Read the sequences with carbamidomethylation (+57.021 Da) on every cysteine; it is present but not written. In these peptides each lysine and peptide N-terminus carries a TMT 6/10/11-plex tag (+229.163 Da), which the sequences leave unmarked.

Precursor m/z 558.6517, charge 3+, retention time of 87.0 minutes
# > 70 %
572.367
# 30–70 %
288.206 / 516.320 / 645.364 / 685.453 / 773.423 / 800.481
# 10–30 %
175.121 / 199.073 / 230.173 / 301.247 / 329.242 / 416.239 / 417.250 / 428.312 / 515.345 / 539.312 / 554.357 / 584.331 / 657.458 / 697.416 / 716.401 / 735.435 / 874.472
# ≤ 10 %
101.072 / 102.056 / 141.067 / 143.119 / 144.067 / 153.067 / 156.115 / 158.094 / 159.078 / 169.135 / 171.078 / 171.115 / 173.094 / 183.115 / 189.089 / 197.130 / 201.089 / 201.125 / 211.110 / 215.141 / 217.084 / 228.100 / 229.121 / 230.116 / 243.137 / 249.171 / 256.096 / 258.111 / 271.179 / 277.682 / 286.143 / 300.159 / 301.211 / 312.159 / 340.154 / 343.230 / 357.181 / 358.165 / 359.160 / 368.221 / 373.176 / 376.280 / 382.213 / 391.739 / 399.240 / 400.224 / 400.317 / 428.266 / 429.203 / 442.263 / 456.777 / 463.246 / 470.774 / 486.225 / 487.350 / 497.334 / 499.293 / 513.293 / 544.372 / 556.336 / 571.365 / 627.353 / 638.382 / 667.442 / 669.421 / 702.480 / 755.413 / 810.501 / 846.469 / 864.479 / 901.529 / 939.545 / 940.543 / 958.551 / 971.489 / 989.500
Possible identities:
* VVSGLDTGAEVEIR [99%]
Chemical formula: C69[13C]4H125N18[15N]O25
Matched intensity: 77%
Bond coverage: 13 of 13
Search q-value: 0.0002
Precursor neutral mass: 1672.933 Da
Peak identities: 175.121 -> y1; 288.206 -> y2; 417.250 -> y3; 516.320 -> y4; 645.364 -> y5; 716.401 -> y6; 773.423 -> y7; 874.472 -> y8; 989.500 -> y9; 329.242 -> b1; 428.312 -> b2; 515.345 -> b3; 572.367 -> b4; 685.453 -> b5; 800.481 -> b6; 901.529 -> b7; 958.551 -> b8; 158.094 -> y1-NH3; 271.179 -> y2-NH3; 399.240 -> y3-H2O; 400.224 -> y3-NH3; 499.293 -> y4-NH3; 627.353 -> y5-H2O; 755.413 -> y7-H2O; 971.489 -> y9-H2O; 497.334 -> b3-H2O; 554.357 -> b4-H2O; 667.442 -> b5-H2O; 940.543 -> b8-H2O; 301.247 -> a1; 400.317 -> a2; 487.350 -> a3; 544.372 -> a4; 657.458 -> a5; 141.067 -> internal-TG-H2O; 143.119 -> internal-GL-CO; 159.078 -> internal-TG; 171.115 -> internal-GL; 173.094 -> internal-AE-CO; 189.089 -> internal-DT-CO; 199.073 -> internal-DT-H2O; 201.089 -> internal-AE; 201.125 -> internal-LD-CO; 215.141 -> internal-EI-CO; 217.084 -> internal-DT; 229.121 -> internal-LD; 230.116 -> internal-TGA; 243.137 -> internal-EI; 258.111 -> internal-GAE; 286.143 -> internal-GLD; 300.159 -> internal-AEV; 340.154 -> internal-EVE-H2O; 357.181 -> internal-GAEV; 358.165 -> internal-EVE; 359.160 -> internal-TGAE; 373.176 -> internal-SGLD; 429.203 -> internal-AEVE; 102.056 -> Imm-E; 230.173 -> tag ion

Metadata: The origin of the sample is Desulfitobacterium hafniense DCB-2. Sample conditions: strain: DCB-2; material: cells; extract: OFF-Gel peptide fraction; fraction: 01. Protease for the digest: trypsin. MS instrument: Orbitrap Fusion Lumos | fragmentation: HCD.